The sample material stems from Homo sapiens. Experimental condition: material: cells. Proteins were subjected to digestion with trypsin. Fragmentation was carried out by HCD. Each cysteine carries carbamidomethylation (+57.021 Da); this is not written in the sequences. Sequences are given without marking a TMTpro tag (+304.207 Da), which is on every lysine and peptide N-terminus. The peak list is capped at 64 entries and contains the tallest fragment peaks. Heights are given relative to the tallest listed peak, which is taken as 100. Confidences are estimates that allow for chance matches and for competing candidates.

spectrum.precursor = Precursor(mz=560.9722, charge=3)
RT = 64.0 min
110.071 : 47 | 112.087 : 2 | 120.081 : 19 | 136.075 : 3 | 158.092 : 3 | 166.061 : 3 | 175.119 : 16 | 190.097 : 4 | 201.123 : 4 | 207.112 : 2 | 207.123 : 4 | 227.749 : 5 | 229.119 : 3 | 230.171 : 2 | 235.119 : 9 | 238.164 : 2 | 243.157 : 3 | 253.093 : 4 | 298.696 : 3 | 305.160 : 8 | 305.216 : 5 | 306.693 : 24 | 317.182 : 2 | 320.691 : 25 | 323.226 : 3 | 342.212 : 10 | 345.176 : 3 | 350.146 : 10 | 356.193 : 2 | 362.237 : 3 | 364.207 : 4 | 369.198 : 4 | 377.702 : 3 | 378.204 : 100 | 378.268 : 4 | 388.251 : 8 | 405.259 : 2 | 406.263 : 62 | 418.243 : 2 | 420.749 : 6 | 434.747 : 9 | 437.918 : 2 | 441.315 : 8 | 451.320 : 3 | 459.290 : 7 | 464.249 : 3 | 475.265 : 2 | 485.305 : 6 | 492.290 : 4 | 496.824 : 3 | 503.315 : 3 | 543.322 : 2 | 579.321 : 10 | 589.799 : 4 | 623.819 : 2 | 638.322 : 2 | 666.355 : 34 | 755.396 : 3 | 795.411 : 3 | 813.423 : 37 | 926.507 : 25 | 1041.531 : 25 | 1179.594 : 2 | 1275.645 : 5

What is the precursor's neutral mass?
Taking the proton mass 1.00728 off the m/z and then multiplying by 3 gives 1679.895 Da.

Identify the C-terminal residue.
Arginine [R].

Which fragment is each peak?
[(175.119, "y1"), (492.290, "y4"), (579.321, "y5"), (666.355, "y6"), (813.423, "y7"), (926.507, "y8"), (1041.531, "y9"), (589.799, "y10^2+"), (1275.645, "y11"), (638.322, "y11^2+"), (406.263, "b1"), (503.315, "b2"), (320.691, "b3^2+"), (755.396, "b4"), (378.204, "b4^2+"), (434.747, "b5^2+"), (623.819, "b9^2+"), (158.092, "y1-NH3"), (305.160, "y2-NH3"), (418.243, "y3-NH3"), (475.265, "y4-NH3"), (795.411, "y7-H2O"), (485.305, "b2-H2O"), (369.198, "b4-H2O^2+"), (378.268, "a1"), (201.123, "int(DL-CO)"), (207.123, "int(PH-CO)"), (229.119, "int(DL)"), (235.119, "int(PH)"), (253.093, "int(HD)"), (345.176, "int(SSGL)"), (350.146, "int(PHD)"), (110.071, "imm(H)"), (112.087, "imm(R-NH3)"), (120.081, "imm(F)"), (305.216, "tag ion")]

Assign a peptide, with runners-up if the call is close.
TPHDLFSSGLFR
Estimated probability: 0.99